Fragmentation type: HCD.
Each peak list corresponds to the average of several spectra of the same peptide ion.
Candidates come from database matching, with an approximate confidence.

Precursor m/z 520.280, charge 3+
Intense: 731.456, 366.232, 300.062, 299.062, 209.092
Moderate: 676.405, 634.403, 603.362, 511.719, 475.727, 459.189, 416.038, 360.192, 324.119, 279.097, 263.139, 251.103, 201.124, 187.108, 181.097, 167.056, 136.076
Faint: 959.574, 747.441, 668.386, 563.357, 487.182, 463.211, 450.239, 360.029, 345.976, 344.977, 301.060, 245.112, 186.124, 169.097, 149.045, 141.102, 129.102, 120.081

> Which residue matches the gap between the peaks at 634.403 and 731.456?
The residue matching the gap of 97.053 is proline (P), residue mass 97.053.

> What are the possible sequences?
E(pyro)PDYLDIPAFLRK
Estimated probability: 99%

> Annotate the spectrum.
y5 (634.403), y6 (731.456), y6(2+) (366.232), y8 (959.574), b2 (209.092), b3 (324.119), b4 (487.182), y1-H2O (129.102), a2 (181.097), a4 (459.189), imm. F (120.081), imm. Y (136.076)